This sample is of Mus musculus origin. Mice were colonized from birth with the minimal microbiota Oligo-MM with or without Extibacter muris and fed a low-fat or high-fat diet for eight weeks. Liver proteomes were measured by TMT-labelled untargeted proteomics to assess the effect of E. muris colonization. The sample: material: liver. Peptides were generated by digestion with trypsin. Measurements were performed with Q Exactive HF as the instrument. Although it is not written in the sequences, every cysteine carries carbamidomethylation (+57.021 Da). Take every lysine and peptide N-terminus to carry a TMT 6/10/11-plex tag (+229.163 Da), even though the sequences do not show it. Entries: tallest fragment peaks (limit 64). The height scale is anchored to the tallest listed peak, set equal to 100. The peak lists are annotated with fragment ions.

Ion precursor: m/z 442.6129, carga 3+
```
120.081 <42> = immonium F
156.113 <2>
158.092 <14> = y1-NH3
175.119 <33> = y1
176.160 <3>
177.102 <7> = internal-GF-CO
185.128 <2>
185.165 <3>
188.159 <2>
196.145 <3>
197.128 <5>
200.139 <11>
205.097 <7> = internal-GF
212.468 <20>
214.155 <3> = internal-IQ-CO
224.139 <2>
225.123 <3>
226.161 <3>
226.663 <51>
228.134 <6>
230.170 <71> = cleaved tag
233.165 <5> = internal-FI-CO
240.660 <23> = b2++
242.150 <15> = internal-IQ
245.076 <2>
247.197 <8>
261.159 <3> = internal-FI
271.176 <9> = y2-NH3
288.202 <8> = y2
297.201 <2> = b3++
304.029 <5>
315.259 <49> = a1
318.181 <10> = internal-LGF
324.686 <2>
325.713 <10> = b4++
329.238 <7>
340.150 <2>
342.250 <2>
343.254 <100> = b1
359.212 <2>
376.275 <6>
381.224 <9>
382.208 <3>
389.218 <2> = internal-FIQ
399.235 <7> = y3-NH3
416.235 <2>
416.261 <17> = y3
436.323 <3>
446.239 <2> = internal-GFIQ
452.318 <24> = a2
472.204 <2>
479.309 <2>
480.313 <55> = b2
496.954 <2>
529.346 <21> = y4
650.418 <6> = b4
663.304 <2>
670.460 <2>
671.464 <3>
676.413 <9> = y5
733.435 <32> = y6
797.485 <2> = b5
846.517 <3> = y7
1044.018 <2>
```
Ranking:
1. LHLGFIQIR (99%)
Calculated mass: 1324.8182 Da
Precursor mass error: -1.0 ppm